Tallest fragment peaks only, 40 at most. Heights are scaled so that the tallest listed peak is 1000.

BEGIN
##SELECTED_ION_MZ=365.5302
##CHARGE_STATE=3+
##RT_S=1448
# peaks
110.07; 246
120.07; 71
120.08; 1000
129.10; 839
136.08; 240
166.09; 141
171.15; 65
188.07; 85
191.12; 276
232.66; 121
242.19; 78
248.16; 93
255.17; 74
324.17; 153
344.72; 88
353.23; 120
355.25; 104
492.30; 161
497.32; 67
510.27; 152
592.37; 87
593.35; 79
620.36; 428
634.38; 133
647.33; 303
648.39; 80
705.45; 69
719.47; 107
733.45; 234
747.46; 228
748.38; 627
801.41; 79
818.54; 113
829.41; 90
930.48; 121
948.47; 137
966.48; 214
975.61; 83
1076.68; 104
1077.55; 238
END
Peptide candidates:
  KAFTHRSTF (0.99)
Elemental formula: C50H75N15O13 | Theoretical neutral mass: 1093.5669 Da | Precursor neutral mass: 1093.569 Da
Fragment assignments: H immonium at 110.07 | F immonium at 120.08 | y1+ at 166.09 | y5++ at 324.17 | y4+ at 510.27 | y5+ at 647.33 | y6+ at 748.38 | y8-H2O+ at 948.47 | y8+ at 966.48

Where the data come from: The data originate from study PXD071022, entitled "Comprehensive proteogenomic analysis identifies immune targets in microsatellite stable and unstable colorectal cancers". The sample originates from Homo sapiens. The sample: material: primary tumor tissue (colon); clinical group: colorectal adenocarcinoma; extract: HLA class I peptides (W6/32 immunoprecipitation). The workflow contained no protease digestion step. Acquired on Orbitrap Ascend.